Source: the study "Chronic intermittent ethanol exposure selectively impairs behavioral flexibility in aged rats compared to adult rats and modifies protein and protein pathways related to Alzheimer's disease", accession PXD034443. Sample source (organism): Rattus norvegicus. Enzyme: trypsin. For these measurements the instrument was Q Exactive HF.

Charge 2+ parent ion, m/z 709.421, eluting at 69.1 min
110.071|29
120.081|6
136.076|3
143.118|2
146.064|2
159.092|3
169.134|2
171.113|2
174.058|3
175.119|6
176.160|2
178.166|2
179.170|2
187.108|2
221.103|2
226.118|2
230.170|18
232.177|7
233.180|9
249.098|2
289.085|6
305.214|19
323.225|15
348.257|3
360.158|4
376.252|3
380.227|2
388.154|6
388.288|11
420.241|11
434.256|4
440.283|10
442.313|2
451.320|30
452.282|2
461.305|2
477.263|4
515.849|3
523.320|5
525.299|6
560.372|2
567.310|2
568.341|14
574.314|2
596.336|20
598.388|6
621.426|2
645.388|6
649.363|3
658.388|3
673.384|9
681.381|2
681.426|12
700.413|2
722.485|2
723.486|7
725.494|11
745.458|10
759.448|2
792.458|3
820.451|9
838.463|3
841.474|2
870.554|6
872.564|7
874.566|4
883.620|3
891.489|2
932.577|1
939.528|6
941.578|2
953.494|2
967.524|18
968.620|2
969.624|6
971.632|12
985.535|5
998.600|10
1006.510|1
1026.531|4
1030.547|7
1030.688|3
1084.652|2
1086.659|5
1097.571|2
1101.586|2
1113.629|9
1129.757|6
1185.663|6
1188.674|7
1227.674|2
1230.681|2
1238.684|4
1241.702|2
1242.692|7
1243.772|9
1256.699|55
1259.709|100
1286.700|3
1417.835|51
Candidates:
* (+304.21)-DGPVFFK(+304.21) | secure
Elemental formula: C56[13C]14H106N10[15N]4O16; Theoretical neutral mass: 1416.8262 Da; Backbone bonds with an ion: 6 of 6; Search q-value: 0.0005; Peptide ends: one end was not made by the enzyme
Annotated peaks: [(120.081, "Imm-F"), (305.214, "tag ion"), (420.241, "b1"), (451.320, "y1"), (477.263, "b2"), (574.314, "b3"), (598.388, "y2"), (645.388, "a4"), (673.384, "b4"), (700.413, "prec-H2O(2+)"), (745.458, "y3"), (792.458, "a5"), (820.451, "b5"), (939.528, "a6"), (941.578, "y5"), (967.524, "b6"), (998.600, "y6"), (1417.835, "prec")]